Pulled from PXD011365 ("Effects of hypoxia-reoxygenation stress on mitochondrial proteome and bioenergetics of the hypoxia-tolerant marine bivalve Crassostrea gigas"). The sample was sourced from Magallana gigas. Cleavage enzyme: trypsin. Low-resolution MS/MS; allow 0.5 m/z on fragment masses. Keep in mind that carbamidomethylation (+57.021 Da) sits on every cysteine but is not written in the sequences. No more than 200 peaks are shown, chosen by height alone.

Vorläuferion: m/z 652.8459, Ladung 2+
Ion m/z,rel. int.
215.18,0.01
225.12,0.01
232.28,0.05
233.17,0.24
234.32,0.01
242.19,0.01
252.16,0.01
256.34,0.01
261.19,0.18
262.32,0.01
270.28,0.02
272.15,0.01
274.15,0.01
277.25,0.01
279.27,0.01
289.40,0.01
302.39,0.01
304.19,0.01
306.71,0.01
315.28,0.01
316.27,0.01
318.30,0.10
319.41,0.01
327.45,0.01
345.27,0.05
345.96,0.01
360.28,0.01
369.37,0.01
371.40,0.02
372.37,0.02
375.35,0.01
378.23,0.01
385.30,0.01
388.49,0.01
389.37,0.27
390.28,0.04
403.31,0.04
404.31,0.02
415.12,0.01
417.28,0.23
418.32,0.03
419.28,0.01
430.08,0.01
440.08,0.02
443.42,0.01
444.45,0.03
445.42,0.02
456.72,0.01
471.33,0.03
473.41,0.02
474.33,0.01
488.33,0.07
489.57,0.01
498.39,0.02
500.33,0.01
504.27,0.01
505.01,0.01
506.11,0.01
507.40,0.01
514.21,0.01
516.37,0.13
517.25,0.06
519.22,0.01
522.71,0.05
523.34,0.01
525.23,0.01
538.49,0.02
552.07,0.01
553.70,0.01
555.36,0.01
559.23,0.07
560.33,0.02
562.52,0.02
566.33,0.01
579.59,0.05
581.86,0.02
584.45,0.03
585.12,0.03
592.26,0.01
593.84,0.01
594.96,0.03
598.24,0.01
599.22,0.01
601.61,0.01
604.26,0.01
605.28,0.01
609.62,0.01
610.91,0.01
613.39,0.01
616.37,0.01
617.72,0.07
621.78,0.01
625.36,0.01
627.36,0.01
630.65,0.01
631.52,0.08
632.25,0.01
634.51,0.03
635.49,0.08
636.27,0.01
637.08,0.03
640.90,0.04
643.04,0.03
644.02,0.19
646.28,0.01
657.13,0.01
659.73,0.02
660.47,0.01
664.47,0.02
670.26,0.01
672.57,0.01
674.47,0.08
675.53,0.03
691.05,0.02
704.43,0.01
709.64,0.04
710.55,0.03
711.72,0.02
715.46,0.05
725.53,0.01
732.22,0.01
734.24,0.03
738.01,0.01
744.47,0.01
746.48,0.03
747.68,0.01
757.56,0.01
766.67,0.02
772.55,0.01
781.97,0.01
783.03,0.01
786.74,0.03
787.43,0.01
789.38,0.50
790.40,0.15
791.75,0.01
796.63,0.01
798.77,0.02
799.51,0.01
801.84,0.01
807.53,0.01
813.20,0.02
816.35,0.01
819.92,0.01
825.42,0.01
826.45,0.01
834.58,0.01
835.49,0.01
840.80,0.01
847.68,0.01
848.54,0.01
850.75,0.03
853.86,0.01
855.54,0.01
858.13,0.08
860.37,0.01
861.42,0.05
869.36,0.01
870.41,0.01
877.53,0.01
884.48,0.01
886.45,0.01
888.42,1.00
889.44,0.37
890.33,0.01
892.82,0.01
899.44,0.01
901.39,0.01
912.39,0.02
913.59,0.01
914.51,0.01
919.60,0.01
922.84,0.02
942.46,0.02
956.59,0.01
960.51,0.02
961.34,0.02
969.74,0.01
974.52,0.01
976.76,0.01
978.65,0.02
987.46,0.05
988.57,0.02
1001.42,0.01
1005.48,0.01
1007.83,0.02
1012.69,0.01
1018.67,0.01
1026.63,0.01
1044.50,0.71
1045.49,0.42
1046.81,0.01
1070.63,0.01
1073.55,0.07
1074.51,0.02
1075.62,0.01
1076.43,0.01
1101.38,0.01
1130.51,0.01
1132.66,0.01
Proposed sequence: FIGVVDDDVLGR - 99%
Modified residues: none; Elemental formula: C58H93N15O19; Theoretical neutral mass: 1303.6772 Da; Bonds covered: 9 of 11; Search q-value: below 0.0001
Annotation: y8 = 888.42 | y10 = 1044.50 | y7 = 789.38 | y10 isotope = 1045.49 | y8 isotope = 889.44 | a4 = 389.37 | a2 = 233.17 | b4 = 417.28 | prec-H2O++ = 644.02 | b2 = 261.19 | y7 isotope = 790.40 | b5 = 516.37 | b3 = 318.30 | y6 = 674.47 | b6 = 631.52 | b10 = 1073.55 | a5 = 488.33 | y5 = 559.23 | b5 isotope = 517.25 | y2 = 232.28 | y3 = 345.27 | b8 = 861.42 | y9 = 987.46 | y6 isotope = 675.53 | y4 = 444.45 | b4 isotope = 418.32 | b7 = 746.48 | b9 = 960.51 | b10 isotope = 1074.51 | y9 isotope = 988.57 | y5 isotope = 560.33 | b9 isotope = 961.34